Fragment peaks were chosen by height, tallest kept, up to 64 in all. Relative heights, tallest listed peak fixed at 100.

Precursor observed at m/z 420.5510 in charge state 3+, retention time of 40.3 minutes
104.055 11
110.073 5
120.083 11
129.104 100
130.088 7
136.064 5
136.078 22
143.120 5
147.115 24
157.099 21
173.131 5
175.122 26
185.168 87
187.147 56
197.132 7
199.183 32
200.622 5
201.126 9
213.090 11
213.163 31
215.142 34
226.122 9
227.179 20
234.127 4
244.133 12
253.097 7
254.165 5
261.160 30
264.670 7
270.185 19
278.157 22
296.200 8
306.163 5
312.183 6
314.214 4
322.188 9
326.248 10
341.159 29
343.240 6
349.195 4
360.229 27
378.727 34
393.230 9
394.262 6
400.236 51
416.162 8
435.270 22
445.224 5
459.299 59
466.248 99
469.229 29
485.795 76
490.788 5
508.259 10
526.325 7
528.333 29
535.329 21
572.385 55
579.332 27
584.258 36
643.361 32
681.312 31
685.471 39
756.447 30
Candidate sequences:
- RPPDLPDYMR (prob. 0.99)
PTMs: none | Theoretical neutral mass: 1258.6128 Da | Mass error: +14.5 ppm | Intensity explained: 22% | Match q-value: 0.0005 | Species: Brochothrix thermosphacta | Measured neutral mass: 1258.631 Da
Peak identities:
104.055  imm M
136.078  imm Y
175.122  y1
254.165  b2
306.163  y2
341.159  y5++
466.248  b4
469.229  y3
579.332  b5
584.258  y4
681.312  y5

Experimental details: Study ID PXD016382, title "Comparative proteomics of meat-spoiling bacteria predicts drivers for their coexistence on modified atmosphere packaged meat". Conditions of this sample: material: bacterial cells; medium: meat simulation medium; time: exponential growth phase. Enzymatic digestion was performed using trypsin. Instrument and fragmentation method: Q Exactive HF-X, HCD.